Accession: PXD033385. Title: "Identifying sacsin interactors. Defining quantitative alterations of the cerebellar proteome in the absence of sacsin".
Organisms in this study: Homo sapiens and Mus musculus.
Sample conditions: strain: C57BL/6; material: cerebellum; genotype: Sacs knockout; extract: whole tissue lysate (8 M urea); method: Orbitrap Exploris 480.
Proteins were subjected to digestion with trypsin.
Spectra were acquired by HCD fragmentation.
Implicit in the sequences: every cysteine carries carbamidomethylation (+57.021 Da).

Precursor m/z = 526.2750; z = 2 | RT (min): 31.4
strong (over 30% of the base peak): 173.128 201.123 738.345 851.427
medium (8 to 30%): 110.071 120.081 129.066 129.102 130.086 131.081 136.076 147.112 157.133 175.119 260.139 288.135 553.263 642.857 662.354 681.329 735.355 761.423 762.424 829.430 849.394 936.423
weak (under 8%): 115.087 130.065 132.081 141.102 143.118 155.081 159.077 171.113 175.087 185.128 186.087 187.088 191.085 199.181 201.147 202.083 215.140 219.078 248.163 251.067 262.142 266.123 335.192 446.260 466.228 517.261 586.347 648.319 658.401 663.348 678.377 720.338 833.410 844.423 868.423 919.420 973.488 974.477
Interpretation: SLLGQSMSTK (high, 99%)
Precursor mass error: -2.4 ppm | Matched intensity: 50% | Cleavages seen: 8 of 9 | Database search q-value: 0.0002 | From protein: Trafficking protein particle complex subunit 9 (Trappc9, Q3U0M1) | Location: 559-568 | Organism: Mus musculus | Order not fixed by the main ion series: S1-L2
Assignments: y1-H2O (129.10), y1-NH3 (130.09), internal LG-CO (143.12), y1 (147.11), internal LG (171.11), a2 (173.13), internal GQ (186.09), internal SM-CO (191.09), b2 (201.12), internal SM (219.08), y2 (248.16), y3 (335.19), y4 (466.23), y5 (553.26), y6 (681.33), y7-H2O (720.34), y7 (738.35), y8-H2O (833.41), y8 (851.43)